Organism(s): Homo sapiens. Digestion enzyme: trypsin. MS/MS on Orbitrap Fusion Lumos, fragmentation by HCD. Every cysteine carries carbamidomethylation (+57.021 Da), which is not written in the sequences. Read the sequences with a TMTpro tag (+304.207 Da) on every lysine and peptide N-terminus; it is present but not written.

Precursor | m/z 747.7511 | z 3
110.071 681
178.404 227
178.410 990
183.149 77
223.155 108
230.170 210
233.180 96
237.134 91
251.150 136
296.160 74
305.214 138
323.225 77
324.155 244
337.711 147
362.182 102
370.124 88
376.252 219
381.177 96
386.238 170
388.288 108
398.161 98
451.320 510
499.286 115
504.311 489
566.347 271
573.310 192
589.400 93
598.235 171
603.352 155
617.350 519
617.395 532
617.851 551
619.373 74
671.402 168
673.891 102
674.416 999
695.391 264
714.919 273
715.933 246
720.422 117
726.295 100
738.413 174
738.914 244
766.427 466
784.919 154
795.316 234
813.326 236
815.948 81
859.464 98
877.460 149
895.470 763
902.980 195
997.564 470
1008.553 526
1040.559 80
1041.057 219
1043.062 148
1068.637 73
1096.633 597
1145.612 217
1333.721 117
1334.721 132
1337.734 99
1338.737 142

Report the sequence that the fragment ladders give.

In neutral form, the 3+ precursor at m/z 747.7511 has a mass of 2240.231 Da.

y-ion series, C-terminus onward, starting at 19.018 (water plus a proton):
y1 451.320: +432.302 = K(+304.21)
y2 566.347: +115.027 = D
y3 695.391: +129.044 = E
y4 766.427: +71.036 = A
y5 895.470: +129.043 = E
y6 1008.553: +113.083 = L/I
y7 1145.612: +137.059 = H
Going from the last y ion to the whole peptide (MH+): 1095.63 = residues not identified by this step

The b ladder begins at 1.007 (a proton) and is read from the N-terminus:
b1 376.252: +375.245 = A with the terminal +304.21
b2 504.311: +128.059 = Q
b3 617.395: +113.084 = L/I
b4 674.416: +57.021 = G
b 997.564: +323.148 = perhaps H + W (order unknown)
b 1096.633: +99.069 = V

Sequence with mass gaps: AQLG<323.148>VHLEAEDK. Read L as L or I.

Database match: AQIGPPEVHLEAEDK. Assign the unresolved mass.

- PPE: calculated 323.148, observed 323.148
Whole peptide: calculated 2240.230 Da, measured 2240.231.

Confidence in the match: high, 99%
Annotation:
m/z 674.416: b4+
m/z 895.470: y5+
m/z 110.071: H immonium
m/z 1096.633: b8+
m/z 617.851: b9++ 13C
m/z 617.395: b3+
m/z 1008.553: y6+
m/z 617.350: b9++
m/z 451.320: y1+
m/z 504.311: b2+
m/z 997.564: b7+
m/z 766.427: y4+
m/z 566.347: y2+
m/z 695.391: y3+
m/z 324.155: int(PPE)
m/z 738.914: b11++ 13C
m/z 376.252: b1+
m/z 1145.612: y7+
m/z 573.310: y7++
m/z 738.413: b11++
m/z 877.460: y5-H2O+
m/z 305.214: cleaved tag
m/z 251.150: int(HL)
m/z 223.155: int(HL-CO)
m/z 673.891: b10++
m/z 381.177: int(GPPE)
m/z 589.400: a3+
m/z 237.134: int(VH)
m/z 1068.637: a8+